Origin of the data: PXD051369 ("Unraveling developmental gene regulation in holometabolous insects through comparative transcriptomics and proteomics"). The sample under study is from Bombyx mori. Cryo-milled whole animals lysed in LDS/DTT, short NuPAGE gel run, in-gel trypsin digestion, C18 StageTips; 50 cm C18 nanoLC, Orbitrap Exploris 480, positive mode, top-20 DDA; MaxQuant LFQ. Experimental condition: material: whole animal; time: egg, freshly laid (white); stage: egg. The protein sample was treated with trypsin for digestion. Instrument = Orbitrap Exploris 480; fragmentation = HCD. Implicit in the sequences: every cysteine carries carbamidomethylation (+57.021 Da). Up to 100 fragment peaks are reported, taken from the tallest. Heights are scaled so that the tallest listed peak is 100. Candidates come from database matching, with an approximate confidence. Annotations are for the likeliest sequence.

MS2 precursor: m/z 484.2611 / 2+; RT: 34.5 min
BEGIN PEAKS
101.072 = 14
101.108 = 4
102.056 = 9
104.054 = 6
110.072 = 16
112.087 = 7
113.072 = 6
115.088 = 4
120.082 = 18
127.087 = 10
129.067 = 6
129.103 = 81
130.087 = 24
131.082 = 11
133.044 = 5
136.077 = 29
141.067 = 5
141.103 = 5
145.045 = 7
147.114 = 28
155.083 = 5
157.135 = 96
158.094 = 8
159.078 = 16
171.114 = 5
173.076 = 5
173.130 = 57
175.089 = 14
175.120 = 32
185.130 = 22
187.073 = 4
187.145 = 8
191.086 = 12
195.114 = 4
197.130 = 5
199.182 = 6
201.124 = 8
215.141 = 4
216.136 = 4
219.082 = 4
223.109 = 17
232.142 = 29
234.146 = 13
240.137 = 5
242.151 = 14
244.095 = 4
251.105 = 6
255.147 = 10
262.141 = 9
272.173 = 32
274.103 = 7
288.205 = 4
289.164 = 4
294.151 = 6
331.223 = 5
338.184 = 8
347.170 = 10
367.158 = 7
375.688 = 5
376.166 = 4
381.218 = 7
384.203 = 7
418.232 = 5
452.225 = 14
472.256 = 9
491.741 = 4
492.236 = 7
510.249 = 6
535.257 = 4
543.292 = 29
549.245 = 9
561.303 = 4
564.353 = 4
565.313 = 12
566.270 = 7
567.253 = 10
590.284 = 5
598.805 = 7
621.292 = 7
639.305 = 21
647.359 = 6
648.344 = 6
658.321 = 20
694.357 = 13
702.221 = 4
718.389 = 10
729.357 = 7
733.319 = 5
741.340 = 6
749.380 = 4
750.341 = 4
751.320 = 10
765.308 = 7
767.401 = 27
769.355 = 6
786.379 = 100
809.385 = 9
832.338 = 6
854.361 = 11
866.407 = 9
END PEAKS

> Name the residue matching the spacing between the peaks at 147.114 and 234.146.
The two peaks differ by 87.032; this matches serine (S), residue mass 87.032.

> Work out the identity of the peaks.
ion	m/z
immonium K	101.11
immonium E	102.06
immonium F	120.08
y1-H2O	129.10
y1-NH3	130.09
y1	147.11
a2	173.13
b2	201.12
y2-H2O	216.14
y2	234.15
y6-NH3^2+	375.69
y3	381.22
y6^2+	384.20
y5-H2O	621.29
y5	639.31
y6-H2O	749.38
y6	767.40

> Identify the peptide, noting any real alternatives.
* SLKEEFSK, 99%